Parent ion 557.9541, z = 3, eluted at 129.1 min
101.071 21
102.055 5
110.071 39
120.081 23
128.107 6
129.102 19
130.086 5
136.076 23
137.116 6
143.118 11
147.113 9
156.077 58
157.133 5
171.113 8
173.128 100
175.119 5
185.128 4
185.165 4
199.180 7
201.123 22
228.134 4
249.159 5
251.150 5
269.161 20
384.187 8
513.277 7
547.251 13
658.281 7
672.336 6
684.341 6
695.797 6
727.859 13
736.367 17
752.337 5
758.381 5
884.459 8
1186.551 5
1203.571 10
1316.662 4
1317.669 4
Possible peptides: {"TVQLRN[+0.9840]GNLQYDLH": "favoured", "TVQLRNGN[+0.9840]LQYDLH": "outside chance"}
The fragments leave the site open.
From protein: Gelsolin (GSN, P06396); Protein positions: 100-113; Protein's organism: Homo sapiens
Marked peaks for the first candidate: 101.071 [immonium Q], 110.071 [immonium H], 136.076 [immonium Y], 156.077 [y1], 173.128 [a2], 201.123 [b2], 228.134 [VQ internal], 251.150 [y2-H2O], 269.161 [y2], 384.187 [y3], 513.277 [QLRN[+0.9840] internal], 547.251 [y4], 658.281 [y5-NH3], 672.336 [y11²⁺], 727.859 [y12-NH3²⁺], 736.367 [y12²⁺], 884.459 [b8]

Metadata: The sample comes from Homo sapiens. The sample: material: formalin-fixed paraffin-embedded tumor tissue; clinical group: diffuse large B-cell lymphoma; mixed: patient tumor and super-SILAC cell line standard; extract: tryptic peptides, strong anion exchange fractionation. The experiment used HCD for fragmentation.